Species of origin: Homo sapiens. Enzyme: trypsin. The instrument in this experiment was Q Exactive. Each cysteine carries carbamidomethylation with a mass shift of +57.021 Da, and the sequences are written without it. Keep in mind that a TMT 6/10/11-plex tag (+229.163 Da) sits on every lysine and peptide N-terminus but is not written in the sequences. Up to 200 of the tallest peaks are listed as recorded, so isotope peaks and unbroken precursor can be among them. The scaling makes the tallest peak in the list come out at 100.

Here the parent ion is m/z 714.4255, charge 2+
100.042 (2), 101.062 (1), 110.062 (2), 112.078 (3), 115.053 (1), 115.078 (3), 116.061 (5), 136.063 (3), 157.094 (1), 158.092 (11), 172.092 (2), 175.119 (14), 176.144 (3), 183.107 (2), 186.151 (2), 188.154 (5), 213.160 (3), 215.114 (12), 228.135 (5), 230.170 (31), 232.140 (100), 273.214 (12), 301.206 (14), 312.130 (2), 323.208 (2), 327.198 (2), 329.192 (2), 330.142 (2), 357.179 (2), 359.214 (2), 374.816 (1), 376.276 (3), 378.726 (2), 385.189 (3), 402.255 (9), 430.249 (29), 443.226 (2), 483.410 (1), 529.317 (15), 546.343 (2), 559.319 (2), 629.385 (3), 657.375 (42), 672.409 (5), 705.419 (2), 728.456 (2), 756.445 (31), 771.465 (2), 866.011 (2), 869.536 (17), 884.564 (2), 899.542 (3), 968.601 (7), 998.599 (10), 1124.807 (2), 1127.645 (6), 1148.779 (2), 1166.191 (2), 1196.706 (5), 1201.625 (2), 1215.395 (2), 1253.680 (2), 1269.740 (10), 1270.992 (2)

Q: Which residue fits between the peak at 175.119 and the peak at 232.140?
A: They sit 57.021 apart, and that matches glycine (G) (residue mass 57.021).

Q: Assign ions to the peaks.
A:
- 175.119: y(1)
- 232.140: y(2)
- 559.319: y(5)
- 672.409: y(6)
- 771.465: y(7)
- 998.599: y(9)
- 1127.645: y(10)
- 301.206: b(1)
- 430.249: b(2)
- 529.317: b(3)
- 657.375: b(4)
- 756.445: b(5)
- 869.536: b(6)
- 968.601: b(7)
- 1196.706: b(9)
- 158.092: y(1)-NH3
- 215.114: y(2)-NH3
- 330.142: y(3)-NH3
- 443.226: y(4)-NH3
- 273.214: a(1)
- 402.255: a(2)
- 629.385: a(4)
- 705.419: precursor-H2O++
- 213.160: internal VL
- 228.135: internal VQ
- 357.179: internal EVQ
- 230.170: cleaved tag

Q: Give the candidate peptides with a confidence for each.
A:
1. AEVQVLVLDGR | very high, 99%

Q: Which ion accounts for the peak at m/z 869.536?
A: Identity of m/z 869.536: b(6) - the first 6 residues (AEVQVL), charge 1+.